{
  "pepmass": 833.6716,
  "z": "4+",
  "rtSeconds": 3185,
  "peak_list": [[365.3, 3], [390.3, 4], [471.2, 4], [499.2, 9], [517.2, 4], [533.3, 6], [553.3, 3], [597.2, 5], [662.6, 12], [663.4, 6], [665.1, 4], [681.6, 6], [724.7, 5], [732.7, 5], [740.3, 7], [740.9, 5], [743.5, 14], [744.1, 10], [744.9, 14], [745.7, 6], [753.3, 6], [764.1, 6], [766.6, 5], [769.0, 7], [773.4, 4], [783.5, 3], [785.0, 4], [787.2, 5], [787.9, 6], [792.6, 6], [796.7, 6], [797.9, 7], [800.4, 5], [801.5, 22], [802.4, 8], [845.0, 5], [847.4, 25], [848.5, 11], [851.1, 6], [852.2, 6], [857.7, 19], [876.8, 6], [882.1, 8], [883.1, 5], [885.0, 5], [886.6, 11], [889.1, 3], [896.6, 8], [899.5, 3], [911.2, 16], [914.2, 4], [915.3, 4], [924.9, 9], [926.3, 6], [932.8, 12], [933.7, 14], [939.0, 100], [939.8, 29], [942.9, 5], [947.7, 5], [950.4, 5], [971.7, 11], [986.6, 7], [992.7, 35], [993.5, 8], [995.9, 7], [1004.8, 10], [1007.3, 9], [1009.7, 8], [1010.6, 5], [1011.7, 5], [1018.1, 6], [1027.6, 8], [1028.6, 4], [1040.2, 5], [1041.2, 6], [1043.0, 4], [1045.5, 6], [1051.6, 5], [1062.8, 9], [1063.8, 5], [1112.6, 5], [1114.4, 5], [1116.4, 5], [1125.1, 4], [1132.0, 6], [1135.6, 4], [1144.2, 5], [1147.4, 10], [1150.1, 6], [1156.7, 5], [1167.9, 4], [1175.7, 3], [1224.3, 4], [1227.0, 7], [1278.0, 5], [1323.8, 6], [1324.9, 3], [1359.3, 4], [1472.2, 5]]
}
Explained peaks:
y3 390.3
b4-H2O 499.2
b4 517.2
y4 553.3
y11^2+ 662.6
y12^2+ or y19^3+ 744.1
y22^3+ or b15-NH3^2+ 857.7
y24^3+ 939.0
b17^2+ 1004.8
y8 1027.6
y8 13C 1028.6
y11 1323.8
y11 13C 1324.9
y23^2+ 1359.3
First choice: EVKC(+57.02)PFPSRPDNGFVNYPAKPTLYYKDK isolated at M+1 [0.75]; alternatively EVKC(+57.02)PFPSRPDNGFVN(+0.98)YPAKPTLYYKDK [0.10]
A deamidated peptide is hard to tell from a heavier isotope of the unmodified one.
Source protein: Beta-2-glycoprotein 1 (APOH, P02749)
Species: Homo sapiens
Observed mass: 3330.657 Da (M+1 peak)

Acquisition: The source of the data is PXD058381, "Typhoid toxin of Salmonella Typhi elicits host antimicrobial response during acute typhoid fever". Species of origin: Homo sapiens. The proteins were cleaved with trypsin. Instrument and fragmentation method: LTQ Orbitrap Elite, CID. The fragment scans are low resolution (about ±0.5 m/z).